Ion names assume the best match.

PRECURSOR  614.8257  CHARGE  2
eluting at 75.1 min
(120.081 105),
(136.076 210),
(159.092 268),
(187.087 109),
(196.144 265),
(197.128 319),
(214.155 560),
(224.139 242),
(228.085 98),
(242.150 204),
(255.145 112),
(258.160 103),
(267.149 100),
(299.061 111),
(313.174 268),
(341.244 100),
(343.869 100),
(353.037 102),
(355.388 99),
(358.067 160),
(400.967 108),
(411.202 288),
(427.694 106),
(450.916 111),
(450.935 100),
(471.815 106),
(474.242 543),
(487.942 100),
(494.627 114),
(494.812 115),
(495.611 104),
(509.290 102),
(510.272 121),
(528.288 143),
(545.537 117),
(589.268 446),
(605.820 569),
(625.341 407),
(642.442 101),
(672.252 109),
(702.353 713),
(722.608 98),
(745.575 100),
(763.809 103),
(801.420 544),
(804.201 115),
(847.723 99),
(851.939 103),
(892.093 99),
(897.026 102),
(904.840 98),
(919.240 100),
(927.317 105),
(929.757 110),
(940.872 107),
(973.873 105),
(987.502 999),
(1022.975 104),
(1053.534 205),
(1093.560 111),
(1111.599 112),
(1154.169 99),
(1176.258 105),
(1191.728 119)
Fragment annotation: 474.24 is y4, 589.27 is y5 +D, 702.35 is y6 +I, 801.42 is y7 +V, 987.50 is y8 +W, 242.15 is b2 +QI, 224.14 is b2-H2O, 411.20 is b3-NH3, 509.29 is b4-H2O, 510.27 is b4-NH3, 214.16 is a2, 605.82 is parent-H2O²⁺, 159.09 is immonium W
Likeliest peptide: QIWVIDGQNR, 99%
Mods: none
Chemical formula: C54H85N17O16
Monoisotopic mass: 1227.6360 Da
Precursor mass error: +0.7 ppm
Intensity explained: 46%
Source protein: Elongation factor EF-3 (CHLRE_14g615950v5, A0A2K3CXL2)
Location: 883-892
Neutral mass: 1227.637 Da
Residues the ladder does not order: Q1-I2, G7-R10

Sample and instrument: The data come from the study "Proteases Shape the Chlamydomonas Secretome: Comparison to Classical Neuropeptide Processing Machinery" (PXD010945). The origin of the sample is Chlamydomonas reinhardtii. Soluble mating secretome separated by SDS-PAGE, gel slices in-gel digested with trypsin; nanoUPLC C18 reversed-phase, 3-35% acetonitrile gradient, Orbitrap Fusion DDA; Mascot search. Recorded for this sample: material: soluble secretome of mating gametes; extract: SDS-PAGE gel slice, tryptic digest. Proteins were cut into peptides with trypsin. The mass spectrometer was Orbitrap Fusion.